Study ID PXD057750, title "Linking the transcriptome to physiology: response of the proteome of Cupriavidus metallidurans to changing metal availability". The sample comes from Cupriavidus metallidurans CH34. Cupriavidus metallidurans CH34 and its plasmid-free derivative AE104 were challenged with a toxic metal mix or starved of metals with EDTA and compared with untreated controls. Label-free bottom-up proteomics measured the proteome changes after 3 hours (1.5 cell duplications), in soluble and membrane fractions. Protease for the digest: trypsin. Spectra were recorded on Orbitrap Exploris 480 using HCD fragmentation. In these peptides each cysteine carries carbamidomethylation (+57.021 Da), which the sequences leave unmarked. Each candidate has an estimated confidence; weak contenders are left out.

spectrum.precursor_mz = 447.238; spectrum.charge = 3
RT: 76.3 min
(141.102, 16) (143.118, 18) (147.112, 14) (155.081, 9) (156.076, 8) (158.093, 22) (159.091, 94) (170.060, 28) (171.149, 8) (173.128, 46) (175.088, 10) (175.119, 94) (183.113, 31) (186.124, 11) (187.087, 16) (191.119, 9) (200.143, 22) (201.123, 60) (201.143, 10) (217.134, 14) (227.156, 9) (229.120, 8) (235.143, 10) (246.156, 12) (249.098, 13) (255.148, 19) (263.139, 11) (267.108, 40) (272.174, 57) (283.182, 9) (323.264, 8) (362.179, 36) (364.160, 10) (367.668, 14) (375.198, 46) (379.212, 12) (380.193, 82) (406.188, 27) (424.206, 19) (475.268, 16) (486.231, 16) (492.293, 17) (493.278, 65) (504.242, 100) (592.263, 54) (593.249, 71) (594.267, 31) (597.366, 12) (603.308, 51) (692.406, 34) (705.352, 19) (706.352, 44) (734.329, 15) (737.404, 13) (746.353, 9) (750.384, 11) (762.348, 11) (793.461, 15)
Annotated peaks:
175.119  y(1)
375.198  y(3)
504.242  y(4)
603.308  y(5)
750.384  y(6)
267.108  b(2)
380.193  b(3)
493.278  b(4)
737.404  b(6)
158.093  y(1)-NH3
486.231  y(4)-H2O
249.098  b(2)-H2O
362.179  b(3)-H2O
475.268  b(4)-H2O
Possible peptides:
* EHLIPFVEAER: near certain
Explained intensity: 38% | Backbone bonds with an ion: 8 of 10 | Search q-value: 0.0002 | Precursor neutral mass: 1338.692 Da
Likely also present: VTVTIFGR (2+), giving b(2) 201.123, y(3) 379.212, y(4) 492.293, y(6) 692.406, y(7) 793.461